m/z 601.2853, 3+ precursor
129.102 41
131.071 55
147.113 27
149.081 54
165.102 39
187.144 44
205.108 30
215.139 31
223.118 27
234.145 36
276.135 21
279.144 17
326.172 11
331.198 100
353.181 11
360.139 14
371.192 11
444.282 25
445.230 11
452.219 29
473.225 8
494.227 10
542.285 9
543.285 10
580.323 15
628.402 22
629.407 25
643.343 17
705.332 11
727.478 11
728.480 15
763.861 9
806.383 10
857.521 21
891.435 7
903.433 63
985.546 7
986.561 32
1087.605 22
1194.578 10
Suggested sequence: FQNAFDETNKLMESK
Est. probability: 0.90
Other possibilities: none
PTMs: none; Molecular formula: C78H120N20O27S; Mass error: -0.7 ppm; Share of listed intensity explained: 16%; Bond coverage: 5 of 14; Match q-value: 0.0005; Source protein: Nucleolar protein 5, putative (PF3D7_1008800, Q8IJV7); Protein positions: 54-68; Organism: Plasmodium falciparum; Precursor neutral mass: 1800.834 Da; Order taken from the database: F1-Q2, N3-F5, D6-L11, M12-E13
Peak annotations: y1-H2O (129.102), y1 (147.113), y2 (234.145), b2 (276.135), y4 (494.227), y13++ (763.861), y10 (1194.578)
Probably co-isolated: ITEEVAIIPSK, 2+, precursor 600.35. Ions: b2 (215.139), y3 (331.198), y4 (444.282), b4 (473.225), y6 (628.402)

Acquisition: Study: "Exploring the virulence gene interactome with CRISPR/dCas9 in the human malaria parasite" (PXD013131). Taxonomy: Plasmodium falciparum 3D7. Sample details: strain: 3D7. Protein digestion was performed with trypsin. Acquired on Q Exactive HF-X with HCD.